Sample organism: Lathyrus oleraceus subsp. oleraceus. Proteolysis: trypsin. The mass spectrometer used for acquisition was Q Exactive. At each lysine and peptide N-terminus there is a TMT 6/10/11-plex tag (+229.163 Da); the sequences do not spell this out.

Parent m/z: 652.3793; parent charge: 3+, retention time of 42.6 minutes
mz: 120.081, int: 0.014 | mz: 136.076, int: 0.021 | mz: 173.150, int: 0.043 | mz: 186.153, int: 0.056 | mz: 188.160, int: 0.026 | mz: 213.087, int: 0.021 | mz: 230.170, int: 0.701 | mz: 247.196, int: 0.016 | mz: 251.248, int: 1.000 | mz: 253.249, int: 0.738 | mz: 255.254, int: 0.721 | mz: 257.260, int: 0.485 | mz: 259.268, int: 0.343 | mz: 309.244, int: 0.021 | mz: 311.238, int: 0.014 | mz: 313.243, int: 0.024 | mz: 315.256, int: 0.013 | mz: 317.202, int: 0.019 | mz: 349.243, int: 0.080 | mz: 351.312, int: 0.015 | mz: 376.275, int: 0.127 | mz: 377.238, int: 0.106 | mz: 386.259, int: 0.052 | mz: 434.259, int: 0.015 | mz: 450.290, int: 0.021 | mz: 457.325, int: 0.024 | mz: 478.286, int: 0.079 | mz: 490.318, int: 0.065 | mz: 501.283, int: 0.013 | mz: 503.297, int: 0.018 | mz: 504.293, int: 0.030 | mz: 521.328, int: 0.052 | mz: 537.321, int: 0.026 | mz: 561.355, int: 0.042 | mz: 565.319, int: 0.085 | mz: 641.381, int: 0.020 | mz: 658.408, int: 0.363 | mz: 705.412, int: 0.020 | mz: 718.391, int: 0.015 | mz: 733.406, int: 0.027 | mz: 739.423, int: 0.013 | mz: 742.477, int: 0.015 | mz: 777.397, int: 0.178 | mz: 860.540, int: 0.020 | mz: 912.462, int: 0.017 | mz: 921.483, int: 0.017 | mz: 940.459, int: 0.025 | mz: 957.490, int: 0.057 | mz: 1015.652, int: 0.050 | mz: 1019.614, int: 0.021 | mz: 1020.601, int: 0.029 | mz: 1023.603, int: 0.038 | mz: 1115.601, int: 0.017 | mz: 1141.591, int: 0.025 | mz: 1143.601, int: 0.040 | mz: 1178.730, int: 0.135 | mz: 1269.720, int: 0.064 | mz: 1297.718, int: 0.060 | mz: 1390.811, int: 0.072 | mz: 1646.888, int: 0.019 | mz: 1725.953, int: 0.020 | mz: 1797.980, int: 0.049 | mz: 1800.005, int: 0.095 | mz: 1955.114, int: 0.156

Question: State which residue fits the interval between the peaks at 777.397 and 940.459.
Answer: They sit 163.062 apart, and that matches tyrosine (Y) (residue mass 163.063).

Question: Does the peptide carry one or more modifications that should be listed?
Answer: No modification to report.

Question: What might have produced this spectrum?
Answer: FTSPDYKPANK - confident, 99%

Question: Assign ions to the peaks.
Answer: [(120.081, "immonium F"), (136.076, "immonium Y"), (230.170, "cleaved tag"), (349.243, "a1"), (376.275, "y1"), (377.238, "b1"), (450.290, "a2"), (478.286, "b2"), (490.318, "y2"), (537.321, "a3"), (561.355, "y3"), (565.319, "b3"), (641.381, "y4-NH3"), (658.408, "y4"), (733.406, "b9 2+"), (739.423, "y9 2+"), (777.397, "b5"), (912.462, "a6"), (940.459, "b6"), (1178.730, "y6"), (1269.720, "a7"), (1297.718, "b7"), (1390.811, "y8"), (1955.114, "p")]

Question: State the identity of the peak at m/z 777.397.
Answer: Identity of m/z 777.397: b5 - the first 5 residues (FTSPD), charge 1+.

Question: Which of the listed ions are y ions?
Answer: y1, y2, y3, y4, y6, y8 and y9.

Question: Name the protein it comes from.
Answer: NADPH-dependent aldehyde reductase 1 (KIW84_030484, A0A9D4XPH4, Pisum sativum), residues 29 to 39.